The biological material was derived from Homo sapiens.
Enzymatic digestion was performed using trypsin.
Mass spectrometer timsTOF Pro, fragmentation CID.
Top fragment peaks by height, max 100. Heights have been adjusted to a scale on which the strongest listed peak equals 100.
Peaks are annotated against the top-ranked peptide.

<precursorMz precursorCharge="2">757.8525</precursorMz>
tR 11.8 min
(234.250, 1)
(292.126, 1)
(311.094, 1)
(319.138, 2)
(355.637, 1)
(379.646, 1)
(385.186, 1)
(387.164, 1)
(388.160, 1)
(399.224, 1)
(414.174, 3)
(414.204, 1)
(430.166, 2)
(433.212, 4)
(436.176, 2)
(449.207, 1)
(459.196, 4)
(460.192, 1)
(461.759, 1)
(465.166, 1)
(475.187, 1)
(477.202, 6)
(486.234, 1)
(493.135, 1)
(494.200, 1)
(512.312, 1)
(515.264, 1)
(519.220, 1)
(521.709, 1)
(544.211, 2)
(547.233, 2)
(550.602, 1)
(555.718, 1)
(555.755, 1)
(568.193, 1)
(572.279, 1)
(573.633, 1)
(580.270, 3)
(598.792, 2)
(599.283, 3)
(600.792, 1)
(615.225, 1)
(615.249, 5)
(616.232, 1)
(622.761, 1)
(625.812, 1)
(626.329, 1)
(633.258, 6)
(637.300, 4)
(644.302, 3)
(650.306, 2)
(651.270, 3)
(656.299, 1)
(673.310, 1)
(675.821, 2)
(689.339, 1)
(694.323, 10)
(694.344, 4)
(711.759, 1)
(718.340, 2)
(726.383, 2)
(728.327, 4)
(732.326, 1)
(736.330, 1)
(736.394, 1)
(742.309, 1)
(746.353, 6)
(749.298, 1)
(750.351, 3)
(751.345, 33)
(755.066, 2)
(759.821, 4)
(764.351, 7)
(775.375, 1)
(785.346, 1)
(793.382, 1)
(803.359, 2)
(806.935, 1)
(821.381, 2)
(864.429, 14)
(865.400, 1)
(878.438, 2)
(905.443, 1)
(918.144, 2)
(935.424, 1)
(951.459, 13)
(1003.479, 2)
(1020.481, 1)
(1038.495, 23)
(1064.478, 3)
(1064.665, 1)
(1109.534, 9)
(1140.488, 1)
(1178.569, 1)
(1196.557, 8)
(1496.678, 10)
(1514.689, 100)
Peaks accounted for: y5 433.212 | y7 637.300 | y8 694.323 | y9 751.345 | y10 864.429 | y11 951.459 | y12 1038.495 | y13 1109.534 | y14 1196.557 | y14²⁺ 598.792 | b4 319.138 | b6 477.202 | b8 651.270 | b9 764.351 | b10 821.381 | b12 935.424 | y12-H2O 1020.481 | b5-H2O 388.160 | b6-H2O 459.196 | b8-H2O 633.258 | b9-H2O 746.353 | b10-H2O 803.359 | b13-H2O 1064.478 | a10 793.382 | prec 1514.689 | internal GFS 292.126
Best match: GGGFSASSLGGGFGGGSR
Match confidence: 0.99
Modified residues: none | Chemical formula: C63H95N21O23 | Calculated mass: 1513.6910 Da | Precursor error: -0.3 ppm | Share of listed intensity explained: 68% | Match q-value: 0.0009 | From protein: Keratin, type I cytoskeletal 9 (KRT9, P35527) | Organism: Homo sapiens | Neutral mass: 1513.690 Da | Specificity: one end was not made by the enzyme | Stretches of unproven order: G1-F4, G14-R18